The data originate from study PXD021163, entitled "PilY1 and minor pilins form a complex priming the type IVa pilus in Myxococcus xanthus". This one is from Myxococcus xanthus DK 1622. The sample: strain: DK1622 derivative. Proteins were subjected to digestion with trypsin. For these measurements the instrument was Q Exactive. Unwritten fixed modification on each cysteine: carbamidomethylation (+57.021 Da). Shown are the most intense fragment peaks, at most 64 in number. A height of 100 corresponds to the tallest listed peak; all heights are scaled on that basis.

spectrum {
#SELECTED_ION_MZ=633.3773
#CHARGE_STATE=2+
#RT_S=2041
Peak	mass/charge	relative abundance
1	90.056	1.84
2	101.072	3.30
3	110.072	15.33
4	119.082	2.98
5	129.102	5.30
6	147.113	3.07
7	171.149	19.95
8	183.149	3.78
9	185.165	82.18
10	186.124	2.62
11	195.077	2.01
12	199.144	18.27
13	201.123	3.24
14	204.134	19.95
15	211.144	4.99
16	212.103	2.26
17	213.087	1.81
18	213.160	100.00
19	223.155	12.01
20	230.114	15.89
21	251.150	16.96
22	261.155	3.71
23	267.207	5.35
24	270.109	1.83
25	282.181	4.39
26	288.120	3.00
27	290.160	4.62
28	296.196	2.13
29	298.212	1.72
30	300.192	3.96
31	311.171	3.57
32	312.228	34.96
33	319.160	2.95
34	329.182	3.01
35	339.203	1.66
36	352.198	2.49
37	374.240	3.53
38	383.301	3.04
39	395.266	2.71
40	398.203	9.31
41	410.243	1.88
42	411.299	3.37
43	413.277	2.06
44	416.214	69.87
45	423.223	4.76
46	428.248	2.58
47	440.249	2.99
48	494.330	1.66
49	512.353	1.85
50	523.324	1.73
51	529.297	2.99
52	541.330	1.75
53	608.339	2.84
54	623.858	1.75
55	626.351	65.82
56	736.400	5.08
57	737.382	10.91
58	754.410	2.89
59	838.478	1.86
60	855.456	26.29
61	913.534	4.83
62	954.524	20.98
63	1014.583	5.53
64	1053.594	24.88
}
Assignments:
y1	147.113
y2	204.134
y3	319.160
y4	416.214
y5	529.297
y6	626.351
y7	754.410
y8	855.456
y9	954.524
y10	1053.594
b2	213.160
b3	312.228
b4	411.299
y1-18	129.102
y2-18	186.124
y4-18	398.203
y6-18	608.339
y7-18	736.400
y7-17	737.382
b5-18	494.330
a2	185.165
a4	383.301
internal-VV-28	171.149
internal-PL-28	183.149
internal-VV	199.144
internal-VT	201.123
internal-PL	211.144
internal-TQ-18	212.103
internal-PD	213.087
internal-TQ	230.114
internal-PDG	270.109
internal-VVT-18	282.181
internal-VVV	298.212
internal-VVT	300.192
internal-VTQ-18	311.171
internal-VTQ	329.182
internal-QPL	339.203
internal-PLPD	423.223
internal-VVTQ	428.248
internal-TQPL	440.249
immonium Q	101.072
Best candidate: LVVVTQPLPDGK (confidence 99%)
Mods: none; Elemental formula: C58H100N14O17; Theoretical neutral mass: 1264.7391 Da; Share of listed intensity explained: 86%; Bond coverage: 10 of 11; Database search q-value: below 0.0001; Protein: Lipoprotein (MXAN_6521, Q1CY79); Taxon: Myxococcus xanthus